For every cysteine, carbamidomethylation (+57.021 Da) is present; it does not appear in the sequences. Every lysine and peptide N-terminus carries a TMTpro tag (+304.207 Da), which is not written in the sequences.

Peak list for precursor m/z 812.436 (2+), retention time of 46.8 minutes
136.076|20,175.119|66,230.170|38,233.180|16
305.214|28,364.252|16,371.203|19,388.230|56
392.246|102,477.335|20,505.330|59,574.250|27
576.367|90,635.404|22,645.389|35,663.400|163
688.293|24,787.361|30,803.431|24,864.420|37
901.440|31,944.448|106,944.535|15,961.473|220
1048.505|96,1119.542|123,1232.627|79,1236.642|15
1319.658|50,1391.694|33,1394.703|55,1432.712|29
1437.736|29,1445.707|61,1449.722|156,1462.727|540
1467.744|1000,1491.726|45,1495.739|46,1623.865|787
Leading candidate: SIASPPSYENVR
Match probability: 99%
Mods: only the fixed ones | Matched intensity: 51% | Bond coverage: 8 of 11 | Termini: one end was not made by the enzyme | Stretches of unproven order: P6-S7, Y8-E9, N10-V11
Ion assignments: 1623.865 [prec]; 961.473 [y8]; 663.400 [b4]; 1119.542 [y10]; 944.448 [y8-17]; 392.246 [b1]; 1048.505 [y9]; 576.367 [b3]; 1232.627 [y11]; 175.119 [y1]; 505.330 [b2]; 388.230 [y3]; 864.420 [y7]; 645.389 [b4-18]; 305.214 [tag ion]; 574.250 [int(PPSYE)]; 803.431 [prec-18^2]; 688.293 [int(PPSYEN)]; 635.404 [a4]; 477.335 [a2]; 136.076 [immonium Y]; 371.203 [y3-17]; 364.252 [a1]; 944.535 [b7]; 1236.642 [b9]

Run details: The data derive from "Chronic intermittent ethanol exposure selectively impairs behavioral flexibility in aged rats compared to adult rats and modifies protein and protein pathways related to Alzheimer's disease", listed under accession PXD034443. The biological source of the sample is Rattus norvegicus. Recorded for this sample: material: hippocampus; time: young adult (8 weeks old at start); tmt mix: ethanol gavage and water gavage rats; fraction: 22. The proteins had been digested by trypsin. The mass spectrometer was Q Exactive HF.